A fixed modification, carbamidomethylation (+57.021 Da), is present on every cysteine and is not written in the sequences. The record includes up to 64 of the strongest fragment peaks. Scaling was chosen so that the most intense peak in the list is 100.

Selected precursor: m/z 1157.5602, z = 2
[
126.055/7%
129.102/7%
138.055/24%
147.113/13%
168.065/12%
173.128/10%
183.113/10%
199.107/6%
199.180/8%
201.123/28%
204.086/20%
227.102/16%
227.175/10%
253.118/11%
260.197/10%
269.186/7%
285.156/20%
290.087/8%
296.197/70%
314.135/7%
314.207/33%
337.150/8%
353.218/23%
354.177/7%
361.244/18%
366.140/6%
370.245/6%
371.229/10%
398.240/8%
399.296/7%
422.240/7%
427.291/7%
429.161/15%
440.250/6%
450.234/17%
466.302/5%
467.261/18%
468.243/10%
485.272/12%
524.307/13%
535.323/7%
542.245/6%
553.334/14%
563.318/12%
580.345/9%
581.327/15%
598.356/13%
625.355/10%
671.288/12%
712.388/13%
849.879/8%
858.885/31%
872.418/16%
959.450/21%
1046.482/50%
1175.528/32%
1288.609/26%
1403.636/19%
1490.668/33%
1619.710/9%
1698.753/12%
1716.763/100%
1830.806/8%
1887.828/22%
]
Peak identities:
y_1-H2O 129.10
y_1 147.11
a_2 173.13
b_2-H2O 183.11
int(PE-CO) 199.11
int(IL-CO) 199.18
b_2 201.12
int(PE) 227.10
int(IL) 227.18
y_2 260.20
int(LGN) 285.16
b_3-H2O 296.20
int(PES) 314.14
b_3 314.21
y_3 361.24
int(SILG) 371.23
int(ILGN) 398.24
a_4 399.30
b_4 427.29
int(PESD) 429.16
b_5-H2O 466.30
y_4 524.31
int(PESDL) 542.25
b_6-H2O 580.35
b_6-NH3 581.33
b_6 598.36
y_5 625.36
int(PESDLE) 671.29
y_6 712.39
y_15-H2O^2 849.88
y_15^2 858.89
y_7 872.42
y_8 959.45
y_9 1046.48
y_10 1175.53
y_11 1288.61
y_12 1403.64
y_13 1490.67
y_14 1619.71
y_15-H2O 1698.75
y_15 1716.76
y_16 1830.81
y_17 1887.83
Best hit: ISILGNPESDLESSCSTYTLK
Confidence in the match: 0.99
Could also be: n/a
Theoretical neutral mass: 2313.1046 Da | Precursor mass error: +0.5 ppm | Intensity explained: 77% | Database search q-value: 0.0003 | Neutral mass: 2313.106 Da

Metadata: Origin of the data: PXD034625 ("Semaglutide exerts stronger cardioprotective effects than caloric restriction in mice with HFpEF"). Species: Mus musculus. Sample conditions: material: blood plasma. The protease here was trypsin. The experiment used HCD for fragmentation.